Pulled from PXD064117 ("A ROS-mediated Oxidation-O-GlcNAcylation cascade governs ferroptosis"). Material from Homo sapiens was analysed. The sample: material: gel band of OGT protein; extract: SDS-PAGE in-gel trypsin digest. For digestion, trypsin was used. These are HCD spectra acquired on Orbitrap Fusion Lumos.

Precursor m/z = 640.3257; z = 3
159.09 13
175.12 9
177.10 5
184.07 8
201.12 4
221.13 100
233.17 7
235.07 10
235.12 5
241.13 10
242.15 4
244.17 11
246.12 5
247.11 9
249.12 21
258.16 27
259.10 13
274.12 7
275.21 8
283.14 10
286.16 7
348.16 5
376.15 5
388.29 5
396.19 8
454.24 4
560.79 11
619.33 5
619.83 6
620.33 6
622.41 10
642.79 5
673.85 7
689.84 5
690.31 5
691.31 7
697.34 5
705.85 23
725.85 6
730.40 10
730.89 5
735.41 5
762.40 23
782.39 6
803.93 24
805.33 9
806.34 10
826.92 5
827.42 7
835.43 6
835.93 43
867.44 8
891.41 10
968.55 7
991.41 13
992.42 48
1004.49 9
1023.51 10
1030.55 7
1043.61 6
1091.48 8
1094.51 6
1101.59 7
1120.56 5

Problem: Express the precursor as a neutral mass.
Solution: 1917.955 Da; that is (m/z − 1.00728) times 3.

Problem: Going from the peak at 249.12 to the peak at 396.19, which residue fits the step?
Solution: The interval measures 147.07 and matches phenylalanine (F), residue mass 147.07.

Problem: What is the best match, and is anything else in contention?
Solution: TFFIGDHANM[Oxidation]FPHLKK
How sure: 0.99

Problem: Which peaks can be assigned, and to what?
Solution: 221.13 -> a2 | 835.93 -> y14(2+) | 803.93 -> y14-CH4SO(2+) | 762.40 -> y13(2+) | 705.85 -> y12(2+) | 249.12 -> b2 | 622.41 -> y5 | 730.40 -> y13-CH4SO(2+) | 396.19 -> b3 | 275.21 -> y2 | 1030.55 -> y8 | 827.42 -> y14-H2O(2+) 13C | 1101.59 -> y9 | 673.85 -> y12-CH4SO(2+) | 620.33 -> y10(2+) 13C | 619.83 -> y10(2+) | 826.92 -> y14-H2O(2+) | 697.34 -> y12-NH3(2+) | 388.29 -> y3

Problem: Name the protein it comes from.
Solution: UDP-N-acetylglucosamine--peptide N-acetylglucosaminyltransferase 110 kDa subunit (OGT, O15294), residues 702 to 717.

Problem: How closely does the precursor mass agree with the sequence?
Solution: Calculated m/z 640.3259 implies an error of -0.4 ppm.